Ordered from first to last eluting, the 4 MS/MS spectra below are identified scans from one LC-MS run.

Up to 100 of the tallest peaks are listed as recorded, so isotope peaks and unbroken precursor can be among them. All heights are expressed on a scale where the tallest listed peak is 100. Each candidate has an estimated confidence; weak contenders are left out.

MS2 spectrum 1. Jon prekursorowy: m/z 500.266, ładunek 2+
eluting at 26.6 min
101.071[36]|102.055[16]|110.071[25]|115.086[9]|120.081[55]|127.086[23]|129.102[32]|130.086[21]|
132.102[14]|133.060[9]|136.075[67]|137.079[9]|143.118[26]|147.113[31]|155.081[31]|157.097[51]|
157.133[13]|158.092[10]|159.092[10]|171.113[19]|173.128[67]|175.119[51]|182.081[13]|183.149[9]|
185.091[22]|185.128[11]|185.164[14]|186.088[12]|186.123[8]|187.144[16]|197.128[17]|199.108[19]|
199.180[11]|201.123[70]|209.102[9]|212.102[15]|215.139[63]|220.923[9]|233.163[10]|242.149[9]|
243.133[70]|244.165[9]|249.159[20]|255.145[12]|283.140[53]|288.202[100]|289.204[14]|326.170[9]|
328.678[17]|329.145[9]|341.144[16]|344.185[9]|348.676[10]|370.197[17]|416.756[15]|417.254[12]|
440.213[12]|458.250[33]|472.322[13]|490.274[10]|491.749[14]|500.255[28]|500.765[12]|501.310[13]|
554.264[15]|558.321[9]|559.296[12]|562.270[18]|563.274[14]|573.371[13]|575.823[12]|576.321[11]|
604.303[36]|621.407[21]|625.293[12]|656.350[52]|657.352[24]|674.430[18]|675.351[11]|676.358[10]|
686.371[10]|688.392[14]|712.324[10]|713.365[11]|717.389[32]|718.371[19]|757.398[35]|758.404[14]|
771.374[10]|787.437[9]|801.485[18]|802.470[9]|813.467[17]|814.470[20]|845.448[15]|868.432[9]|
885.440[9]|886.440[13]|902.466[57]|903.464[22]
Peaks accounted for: y1 +R at 175.119, y3 +PW at 458.250, y4 +T at 559.296, y5 +P at 656.350, y5²⁺ at 328.678, y6 +T at 757.398, y7 +E at 886.440, b2 +IE at 243.133, y1-NH3 at 158.092, y6-H2O²⁺ at 370.197, y7-H2O at 868.432, b3-H2O at 326.170, a2 at 215.139, precursor-NH3²⁺ at 491.749, immonium E at 102.055, immonium W at 159.092, y5 iso1 at 657.352, y6 iso1 at 758.404
Matches:
* IETPTPWR [99%]

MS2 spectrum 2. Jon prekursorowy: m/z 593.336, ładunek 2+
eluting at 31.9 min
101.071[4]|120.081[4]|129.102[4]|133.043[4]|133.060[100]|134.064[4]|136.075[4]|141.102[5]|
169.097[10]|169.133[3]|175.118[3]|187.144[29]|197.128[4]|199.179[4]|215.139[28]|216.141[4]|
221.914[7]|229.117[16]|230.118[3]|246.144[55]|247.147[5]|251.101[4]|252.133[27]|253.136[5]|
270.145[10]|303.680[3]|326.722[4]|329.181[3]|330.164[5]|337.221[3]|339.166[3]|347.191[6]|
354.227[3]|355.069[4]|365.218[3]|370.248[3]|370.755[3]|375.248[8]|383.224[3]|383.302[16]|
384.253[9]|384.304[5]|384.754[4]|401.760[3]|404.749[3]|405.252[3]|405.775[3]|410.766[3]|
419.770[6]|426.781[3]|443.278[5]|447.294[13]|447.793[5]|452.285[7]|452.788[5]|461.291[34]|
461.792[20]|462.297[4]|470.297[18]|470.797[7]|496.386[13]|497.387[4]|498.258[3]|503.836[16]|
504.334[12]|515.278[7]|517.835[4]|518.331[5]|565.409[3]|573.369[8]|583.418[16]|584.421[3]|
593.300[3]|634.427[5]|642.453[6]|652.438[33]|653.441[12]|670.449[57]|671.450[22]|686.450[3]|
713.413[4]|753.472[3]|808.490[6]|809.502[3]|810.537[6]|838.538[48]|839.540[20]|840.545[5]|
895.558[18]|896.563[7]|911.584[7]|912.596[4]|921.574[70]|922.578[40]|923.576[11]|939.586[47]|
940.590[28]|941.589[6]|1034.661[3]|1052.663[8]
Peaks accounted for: y1 +R at 175.118, y5 at 573.369, y6 +I at 686.450, y3-NH3 at 370.248, a2 at 101.071
Matches:
* GAGADQISVLVR [90%]

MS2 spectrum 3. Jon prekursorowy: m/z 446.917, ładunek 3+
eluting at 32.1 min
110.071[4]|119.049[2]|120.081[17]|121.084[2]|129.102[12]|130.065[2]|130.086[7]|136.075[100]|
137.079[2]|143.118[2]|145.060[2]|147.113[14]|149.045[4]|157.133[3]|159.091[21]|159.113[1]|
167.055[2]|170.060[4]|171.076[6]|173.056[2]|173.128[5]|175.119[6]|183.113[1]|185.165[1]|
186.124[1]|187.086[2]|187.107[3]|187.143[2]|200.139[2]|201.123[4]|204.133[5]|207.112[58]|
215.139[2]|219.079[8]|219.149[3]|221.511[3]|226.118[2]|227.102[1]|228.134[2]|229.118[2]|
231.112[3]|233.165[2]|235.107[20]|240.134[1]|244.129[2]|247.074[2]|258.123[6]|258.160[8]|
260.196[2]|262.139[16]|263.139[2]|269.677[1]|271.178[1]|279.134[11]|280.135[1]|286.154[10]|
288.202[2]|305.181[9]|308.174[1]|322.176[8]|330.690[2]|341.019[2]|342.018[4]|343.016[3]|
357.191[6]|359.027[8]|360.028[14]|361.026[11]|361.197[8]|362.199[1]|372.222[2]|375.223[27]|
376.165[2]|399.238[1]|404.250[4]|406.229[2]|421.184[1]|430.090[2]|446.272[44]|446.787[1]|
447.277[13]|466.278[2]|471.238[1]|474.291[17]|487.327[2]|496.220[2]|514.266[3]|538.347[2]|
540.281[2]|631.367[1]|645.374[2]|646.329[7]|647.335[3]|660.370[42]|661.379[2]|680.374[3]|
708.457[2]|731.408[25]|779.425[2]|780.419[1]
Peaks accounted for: y1 +K at 147.113, y2 +G at 204.133, y3 +T at 305.181, y4 +V at 404.250, y6 +NI at 631.367, b2 +DG at 173.056, b5 +SVH at 496.220, y1-H2O at 129.102, y1-NH3 at 130.086, y2-H2O at 186.124, y2-NH3 at 187.107, a2 at 145.060, immonium H at 110.071
Matches:
* DGSVHIVNIVTGK [90%]

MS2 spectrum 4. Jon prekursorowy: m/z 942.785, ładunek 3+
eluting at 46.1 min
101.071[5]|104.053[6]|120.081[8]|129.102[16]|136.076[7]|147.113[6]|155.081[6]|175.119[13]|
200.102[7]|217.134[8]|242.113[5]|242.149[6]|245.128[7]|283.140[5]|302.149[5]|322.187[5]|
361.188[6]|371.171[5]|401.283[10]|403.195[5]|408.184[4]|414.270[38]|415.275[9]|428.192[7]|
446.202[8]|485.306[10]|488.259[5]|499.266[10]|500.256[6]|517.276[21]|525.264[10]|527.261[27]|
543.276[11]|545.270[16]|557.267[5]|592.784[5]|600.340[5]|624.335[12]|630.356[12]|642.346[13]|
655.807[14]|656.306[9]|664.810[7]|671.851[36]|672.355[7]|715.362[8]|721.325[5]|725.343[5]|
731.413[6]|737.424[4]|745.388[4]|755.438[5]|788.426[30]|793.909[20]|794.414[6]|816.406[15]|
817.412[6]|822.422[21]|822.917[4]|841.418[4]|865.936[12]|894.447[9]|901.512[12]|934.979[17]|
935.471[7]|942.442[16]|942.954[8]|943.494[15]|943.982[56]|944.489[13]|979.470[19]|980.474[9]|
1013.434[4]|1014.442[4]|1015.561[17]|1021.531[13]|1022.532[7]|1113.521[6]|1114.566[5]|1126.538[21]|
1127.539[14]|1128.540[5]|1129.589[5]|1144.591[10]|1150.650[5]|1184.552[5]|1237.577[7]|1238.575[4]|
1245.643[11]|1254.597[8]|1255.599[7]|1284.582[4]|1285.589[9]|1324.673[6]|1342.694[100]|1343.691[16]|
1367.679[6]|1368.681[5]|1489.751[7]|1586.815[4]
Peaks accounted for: y1 +K at 147.113, y4 +PGL at 414.270, y5 +A at 485.306, y6 +D at 600.340, y7 +D at 715.362, y8 +T at 816.406, y9 +Y at 979.470, y10 +F at 1126.538, y11 +Q at 1254.597, y12 +L at 1367.679, b11 at 841.418, b15 at 1113.521, b15²⁺ at 557.267, b16 +A at 1184.552, b16²⁺ at 592.784, b18²⁺ +GS at 664.810, y1-H2O at 129.102, y11-NH3 at 1237.577, b6-NH3 at 525.264, b18-H2O²⁺ at 655.807, b19-H2O²⁺ at 721.325, int(GAA) at 200.102, immonium Q at 101.071, immonium M at 104.053, immonium F at 120.081, immonium Y at 136.076, y4 iso1 at 415.275, b18-H2O²⁺ iso1 at 656.306, y8 iso1 at 817.412, y9 iso1 at 980.474, y10 iso1 at 1127.539, y10 iso2 at 1128.540, y11-NH3 iso1 at 1238.575, y11 iso1 at 1255.599, y12 iso1 at 1368.681
Matches:
* KPTSGAGGGGASGGAAGSMLQFYTDDAPGLK [99%]

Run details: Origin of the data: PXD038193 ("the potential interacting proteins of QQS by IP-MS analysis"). The sample analysed here came from Arabidopsis thaliana. Recorded for this sample: material: anthers; time: flower stage 12-15; genotype: wild type; extract: anti-FLAG immunoprecipitation. Digested with trypsin. The mass spectrometer used was LTQ, with HCD as the fragmentation method.